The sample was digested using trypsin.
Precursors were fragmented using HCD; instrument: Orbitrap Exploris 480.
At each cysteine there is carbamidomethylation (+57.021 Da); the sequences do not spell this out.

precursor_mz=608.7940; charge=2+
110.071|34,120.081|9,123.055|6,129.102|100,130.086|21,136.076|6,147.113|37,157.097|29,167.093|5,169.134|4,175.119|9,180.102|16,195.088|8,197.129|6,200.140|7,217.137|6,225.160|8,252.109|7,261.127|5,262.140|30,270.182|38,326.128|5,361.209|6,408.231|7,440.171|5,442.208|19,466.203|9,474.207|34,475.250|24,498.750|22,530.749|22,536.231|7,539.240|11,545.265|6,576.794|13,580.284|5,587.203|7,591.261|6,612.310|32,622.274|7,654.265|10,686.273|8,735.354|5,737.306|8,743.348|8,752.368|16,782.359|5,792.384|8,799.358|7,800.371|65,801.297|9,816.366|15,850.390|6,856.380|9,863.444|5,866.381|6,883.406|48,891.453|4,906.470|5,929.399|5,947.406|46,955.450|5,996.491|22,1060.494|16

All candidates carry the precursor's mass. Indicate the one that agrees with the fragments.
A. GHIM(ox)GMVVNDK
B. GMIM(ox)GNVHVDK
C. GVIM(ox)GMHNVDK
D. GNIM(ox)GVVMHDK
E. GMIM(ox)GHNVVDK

Best fit: C

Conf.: good, 95%
Peak annotations:
- 129.10: a2
- 800.37: y7
- 883.41: y8-CH4SO
- 947.41: y8
- 270.18: b3
- 147.11: y1
- 474.21: y8++
- 110.07: immonium H
- 612.31: y5
- 262.14: y2
- 157.10: b2
- 475.25: y4
- 530.75: y9++
- 498.75: y9-CH4SO++
- 996.49: y9-CH4SO
- 130.09: y1-NH3
- 442.21: y8-CH4SO++
- 1060.49: y9
- 576.79: prec-CH4SO++
- 856.38: b8
- 466.20: internal HNVD
- 792.38: b8-CH4SO
- 743.35: y6
- 252.11: internal HN
- 361.21: y3
- 440.17: internal GMHN
- 929.40: y8-H2O
- 261.13: internal IM(ox)
- 955.45: b9
- 782.36: y7-H2O
- 580.28: y10++
- 326.13: internal GMH
- 891.45: b9-CH4SO